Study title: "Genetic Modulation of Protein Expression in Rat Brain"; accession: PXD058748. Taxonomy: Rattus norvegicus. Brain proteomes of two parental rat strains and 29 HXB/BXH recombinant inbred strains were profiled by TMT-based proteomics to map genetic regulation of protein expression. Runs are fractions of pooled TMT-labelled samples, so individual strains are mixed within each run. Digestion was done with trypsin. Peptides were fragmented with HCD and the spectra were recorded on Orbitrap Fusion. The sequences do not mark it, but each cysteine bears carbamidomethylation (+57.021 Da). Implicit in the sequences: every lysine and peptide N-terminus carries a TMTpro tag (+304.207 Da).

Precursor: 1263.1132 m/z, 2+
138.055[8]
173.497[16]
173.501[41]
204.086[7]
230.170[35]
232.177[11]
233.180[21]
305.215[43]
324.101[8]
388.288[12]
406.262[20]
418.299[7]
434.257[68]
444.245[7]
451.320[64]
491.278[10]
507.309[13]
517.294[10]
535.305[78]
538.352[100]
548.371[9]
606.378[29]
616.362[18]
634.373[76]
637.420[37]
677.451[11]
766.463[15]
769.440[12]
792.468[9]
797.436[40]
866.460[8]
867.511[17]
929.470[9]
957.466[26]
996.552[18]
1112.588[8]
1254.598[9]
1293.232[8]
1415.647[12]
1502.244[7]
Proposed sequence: ETVYCLNDDDETEVSK - confident, 99%
Mods: only the fixed ones
Chemical formula: C94[13C]14H171N21[15N]4O41S
Error: -0.7 ppm
Neutral mass: 2524.212 Da
Order not shown by the fragments: L6-D10
Ion assignments:
305.215 → cleaved tag
324.101 → internal-YC
406.262 → a1
434.257 → b1
451.320 → y1
507.309 → a2
517.294 → b2-18
535.305 → b2
538.352 → y2
606.378 → a3
616.362 → b3-18
634.373 → b3
637.420 → y3
766.463 → y4
769.440 → a4
797.436 → b4
867.511 → y5
929.470 → a5
957.466 → b5
996.552 → y6
1254.598 → prec-17^2